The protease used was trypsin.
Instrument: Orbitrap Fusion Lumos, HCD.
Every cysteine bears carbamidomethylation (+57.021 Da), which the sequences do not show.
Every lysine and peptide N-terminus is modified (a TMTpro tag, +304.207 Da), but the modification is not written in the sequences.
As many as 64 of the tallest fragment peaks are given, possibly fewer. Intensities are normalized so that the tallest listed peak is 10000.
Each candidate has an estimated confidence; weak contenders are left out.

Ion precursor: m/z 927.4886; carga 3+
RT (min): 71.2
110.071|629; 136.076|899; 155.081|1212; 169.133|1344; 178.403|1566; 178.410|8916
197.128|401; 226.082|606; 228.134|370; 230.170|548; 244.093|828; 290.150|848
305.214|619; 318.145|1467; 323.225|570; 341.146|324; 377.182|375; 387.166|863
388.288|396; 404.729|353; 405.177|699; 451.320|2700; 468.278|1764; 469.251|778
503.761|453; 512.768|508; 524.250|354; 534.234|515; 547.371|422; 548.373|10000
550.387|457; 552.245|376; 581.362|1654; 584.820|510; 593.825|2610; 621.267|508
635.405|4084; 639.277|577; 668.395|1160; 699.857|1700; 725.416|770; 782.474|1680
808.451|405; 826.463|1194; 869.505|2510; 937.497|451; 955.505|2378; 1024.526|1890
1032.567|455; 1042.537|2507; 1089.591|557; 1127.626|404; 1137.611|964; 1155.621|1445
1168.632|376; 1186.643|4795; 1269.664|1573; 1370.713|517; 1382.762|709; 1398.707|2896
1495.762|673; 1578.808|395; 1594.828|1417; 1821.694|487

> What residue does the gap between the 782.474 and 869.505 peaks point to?
Gap 87.031: serine (S), residue mass 87.032.

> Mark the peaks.
451.320 [y1+ +K] | 548.373 [y2+ +P] | 635.405 [y3+ +S] | 782.474 [y4+ +F] | 869.505 [y5+ +S] | 1032.567 [y6+ +Y] | 1089.591 [y7+ +G] | 1186.643 [y8+ +P] | 593.825 [y8++] | 1382.762 [y10+ +PV] | 468.278 [b1+ +Y] | 581.362 [b2+ +L] | 668.395 [b3+ +S] | 725.416 [b4+ +G] | 826.463 [b5+ +T] | 955.505 [b6+ +E] | 1042.537 [b7+ +S] | 1155.621 [b8+ +L] | 1269.664 [b9+ +N] | 1398.707 [b10+ +E] | 1495.762 [b11+ +P] | 1594.828 [b12+ +V] | 1168.632 [y8-H2O+] | 584.820 [y8-H2O++] | 808.451 [b5-H2O+] | 937.497 [b6-H2O+] | 1024.526 [b7-H2O+] | 1137.611 [b8-H2O+] | 1127.626 [a8+] | 1370.713 [a10+] | 155.081 [internal PG] | 169.133 [internal PV-CO] | 197.128 [internal PV] | 226.082 [internal NE-H2O] | 228.134 [internal LN] | 244.093 [internal NE] | 318.145 [internal PGY] | 341.146 [internal NEP] | 405.177 [internal PGYS] | 552.245 [internal PGYSF] | 639.277 [internal PGYSFS] | 136.076 [Imm-Y] | 305.214 [whole tag]

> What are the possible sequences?
YLSGTESLNEPVPGYSFSPK, fairly confident

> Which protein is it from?
CWF19-like protein 1 (CWF19L1, Q69YN2), residues 112 to 131.

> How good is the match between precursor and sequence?
The m/z calculates to 927.4928, so the error is -4.5 ppm.